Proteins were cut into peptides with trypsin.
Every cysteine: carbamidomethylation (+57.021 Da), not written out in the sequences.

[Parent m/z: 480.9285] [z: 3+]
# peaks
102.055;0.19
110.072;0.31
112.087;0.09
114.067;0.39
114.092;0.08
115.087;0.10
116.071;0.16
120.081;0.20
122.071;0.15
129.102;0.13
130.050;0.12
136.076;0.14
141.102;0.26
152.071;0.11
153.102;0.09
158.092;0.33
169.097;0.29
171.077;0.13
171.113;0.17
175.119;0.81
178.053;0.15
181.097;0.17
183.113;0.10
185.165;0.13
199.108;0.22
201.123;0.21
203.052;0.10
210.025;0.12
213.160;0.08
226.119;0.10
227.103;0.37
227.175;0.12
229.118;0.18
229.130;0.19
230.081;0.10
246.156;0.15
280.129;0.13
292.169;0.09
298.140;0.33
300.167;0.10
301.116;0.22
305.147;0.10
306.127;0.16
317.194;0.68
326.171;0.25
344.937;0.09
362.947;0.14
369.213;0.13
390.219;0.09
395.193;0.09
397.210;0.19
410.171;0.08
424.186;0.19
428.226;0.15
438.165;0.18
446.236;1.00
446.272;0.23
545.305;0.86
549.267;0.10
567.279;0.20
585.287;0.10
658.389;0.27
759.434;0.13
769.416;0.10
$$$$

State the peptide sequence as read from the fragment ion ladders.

Neutral precursor mass: 1439.764 Da, from m/z 480.9285 at charge 3+.

y series | from C-terminus | start H2O + H+ (19.018):
y1 175.119: +156.101 = R
y2 246.156: +71.037 = A
y3 317.194: +71.038 = A
y4 446.236: +129.042 = E
y5 545.305: +99.069 = V
y6 658.389: +113.084 = L/I
y7 759.434: +101.045 = T
Delta mass, final y ion to intact peptide (MH+): 681.34 = unidentified residues

Stepping through the b ions from the N-terminus, beginning from a proton (1.007):
b2 169.097: +168.090 = a gap (could be A + P, in either order)
b3 298.140: +129.043 = maybe E
b4 397.210: +99.070 = V
b6 585.287: +188.077 = a gap (could be G + M, or S + T, in either order)

Given the precursor mass, the b ion at 585.287 and the y ion at 759.434 break bonds that are 97.06 apart: P

The steps fix [168.090 Da][129.043 Da]V[188.077 Da]PTLVEAAR, where a mass stands for residues that they leave open. I and L are not distinguished.

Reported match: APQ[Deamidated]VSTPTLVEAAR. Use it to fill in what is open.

168.090 = AP (calculated 168.090)
129.043 = Q[Deamidated] (calculated 129.043)
188.077 = ST (calculated 188.080)
Total: 1439.762 Da calculated, 1439.764 Da from the precursor.

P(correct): 99%
Explained peaks: 102.055 -> imm E, 112.087 -> imm R-NH3, 141.102 -> a2+, 158.092 -> y1-NH3+, 169.097 -> b2+, 171.113 -> int. TP-CO, 175.119 -> y1+, 181.097 -> int. TP-H2O, 185.165 -> int. LV-CO, 199.108 -> int. TP, 201.123 -> int. Q[Deamidated]V-CO, 213.160 -> int. LV, 227.103 -> int. PQ[Deamidated], 229.118 -> int. Q[Deamidated]V, 229.130 -> y2-NH3+, 246.156 -> y2+, 280.129 -> b3-H2O+, 298.140 -> b3+, 300.167 -> y3-NH3+, 317.194 -> y3+, 326.171 -> int. PQ[Deamidated]V, 369.213 -> a4+, 397.210 -> b4+, 428.226 -> y4-H2O+, 446.236 -> y4+, 545.305 -> y5+, 567.279 -> b6-H2O+, 585.287 -> b6+, 658.389 -> y6+, 759.434 -> y7+